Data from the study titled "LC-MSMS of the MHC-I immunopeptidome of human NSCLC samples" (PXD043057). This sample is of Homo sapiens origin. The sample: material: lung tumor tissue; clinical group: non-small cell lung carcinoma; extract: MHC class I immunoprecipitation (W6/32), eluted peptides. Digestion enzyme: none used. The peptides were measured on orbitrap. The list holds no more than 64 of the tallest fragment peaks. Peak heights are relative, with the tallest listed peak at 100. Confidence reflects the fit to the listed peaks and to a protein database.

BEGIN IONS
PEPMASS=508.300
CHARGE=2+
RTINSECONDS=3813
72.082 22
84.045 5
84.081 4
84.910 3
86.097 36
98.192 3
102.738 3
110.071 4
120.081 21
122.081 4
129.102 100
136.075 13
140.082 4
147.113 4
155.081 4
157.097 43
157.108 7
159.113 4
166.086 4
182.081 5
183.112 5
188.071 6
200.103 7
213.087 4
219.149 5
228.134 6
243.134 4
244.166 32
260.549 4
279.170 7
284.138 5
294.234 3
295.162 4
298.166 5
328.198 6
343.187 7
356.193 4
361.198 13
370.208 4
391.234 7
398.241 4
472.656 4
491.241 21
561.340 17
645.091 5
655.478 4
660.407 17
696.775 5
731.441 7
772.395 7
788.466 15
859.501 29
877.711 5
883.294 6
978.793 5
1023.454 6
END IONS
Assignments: 147.113 (y(1) +K) | 244.166 (y(2) +P) | 391.234 (y(3) +F) | 561.340 (y(5) +AV) | 660.407 (y(6) +V) | 731.441 (y(7) +A) | 788.466 (y(8) +G) | 859.501 (y(9) +A) | 157.097 (b(2) +GV) | 228.134 (b(3) +A) | 356.193 (b(5) +GA) | 129.102 (a(2)) | 328.198 (a(5)) | 200.103 (internal AGA) | 72.082 (immonium V) | 84.081 (immonium K-NH3) | 120.081 (immonium F)
Proposed sequence: GVAGAVAVFPK, probability 0.99
Modified residues: none
Monoisotopic mass: 1014.5862 Da
Explained intensity: 58%
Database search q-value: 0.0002
Neutral mass: 1014.585 Da
Residues the ladder does not order: G1-V2, A7-V8